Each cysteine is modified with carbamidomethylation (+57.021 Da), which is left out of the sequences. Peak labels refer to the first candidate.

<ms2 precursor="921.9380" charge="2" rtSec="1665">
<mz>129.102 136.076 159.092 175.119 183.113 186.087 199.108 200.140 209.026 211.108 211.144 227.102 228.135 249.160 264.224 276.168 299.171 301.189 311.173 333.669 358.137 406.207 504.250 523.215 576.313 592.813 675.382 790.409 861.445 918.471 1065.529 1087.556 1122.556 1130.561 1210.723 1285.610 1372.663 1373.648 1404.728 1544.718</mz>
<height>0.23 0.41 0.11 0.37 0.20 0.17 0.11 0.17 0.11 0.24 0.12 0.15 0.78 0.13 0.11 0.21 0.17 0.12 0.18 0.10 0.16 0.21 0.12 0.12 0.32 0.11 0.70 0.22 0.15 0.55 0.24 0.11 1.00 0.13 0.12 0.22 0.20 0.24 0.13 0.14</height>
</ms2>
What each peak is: 175.119 [y1+ +R], 406.207 [y4+ +SGS], 576.313 [y6+ +GL], 675.382 [y7+ +V], 790.409 [y8+ +D], 861.445 [y9+ +A], 918.471 [y10+ +G], 1065.529 [y11+ +F], 1122.556 [y12+ +G], 1285.610 [y13+ +Y], 1372.663 [y14+ +S], 1544.718 [y16+ +GD], 228.135 [b2+ +LN], 299.171 [b3+ +A], 211.108 [b2-NH3+], 200.140 [a2+], 186.087 [int. NA], 358.137 [int. NAGD], 136.076 [immonium Y]
Candidates, best first: {"LNAGDSYGFGADVGLSGSR": 0.99}
Molecular formula: C78H119N23O29; Calculated monoisotopic mass: 1841.8544 Da; Bond coverage: 13 of 18; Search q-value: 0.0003; Protein: Gamma-glutamyl phosphate reductase (proA, A0A0K2GAX5); Protein positions: 392-410; Neutral mass: 1841.861 Da; Residues whose order the peaks leave open: L1-N2, G4-D5, G14-L15, S16-S18

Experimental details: The sample was taken from Nitrospira moscoviensis. Conditions of this sample: strain: M-1; genome: NZ_CP011801.1; material: cells; medium: NOB mineral salts medium with nitrite; setting: membrane bioreactor, steady state; extract: membrane protein fraction (DDM solubilised). The peptides result from digestion with trypsin. What were the spectra measured on? Q Exactive.